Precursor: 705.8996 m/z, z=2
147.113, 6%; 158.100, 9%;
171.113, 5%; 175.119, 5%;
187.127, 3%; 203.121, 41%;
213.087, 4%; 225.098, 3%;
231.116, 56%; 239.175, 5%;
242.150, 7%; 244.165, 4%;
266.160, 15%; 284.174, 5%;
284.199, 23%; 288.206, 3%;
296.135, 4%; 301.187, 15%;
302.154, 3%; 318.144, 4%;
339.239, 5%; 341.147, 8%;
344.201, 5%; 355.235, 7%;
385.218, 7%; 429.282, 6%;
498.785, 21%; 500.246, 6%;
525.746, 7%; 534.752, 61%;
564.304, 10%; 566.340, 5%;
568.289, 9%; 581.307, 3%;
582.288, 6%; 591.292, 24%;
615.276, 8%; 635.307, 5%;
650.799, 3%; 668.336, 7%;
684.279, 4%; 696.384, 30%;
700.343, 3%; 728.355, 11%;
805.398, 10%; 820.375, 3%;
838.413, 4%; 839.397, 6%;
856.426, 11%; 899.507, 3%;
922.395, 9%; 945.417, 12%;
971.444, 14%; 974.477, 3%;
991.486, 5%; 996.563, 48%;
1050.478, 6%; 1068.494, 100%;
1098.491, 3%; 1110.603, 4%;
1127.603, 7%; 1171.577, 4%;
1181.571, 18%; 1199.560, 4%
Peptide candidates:
* IGIMPGYIHKPGK 99%
Bond coverage: 8 of 12 | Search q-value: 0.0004 | Order taken from the database: I1-G2, G6-I8, P11-G12
Ion assignments: 147.113 [y1], 171.113 [b2], 284.199 [b3], 301.187 [y3], 302.154 [internal GIM], 318.144 [internal PGY], 429.282 [y4], 498.785 [y9(2+)], 564.304 [y10(2+)], 566.340 [y5], 568.289 [internal PGYIH], 696.384 [internal PGYIHK], 899.507 [y8], 996.563 [y9], 1110.603 [b10], 1127.603 [y10]

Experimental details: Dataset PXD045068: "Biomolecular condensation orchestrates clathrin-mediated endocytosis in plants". This one is from Arabidopsis thaliana. The sample: strain: PSB-D; material: cell suspension culture. The peptides result from digestion with trypsin. Which instrument? Q Exactive.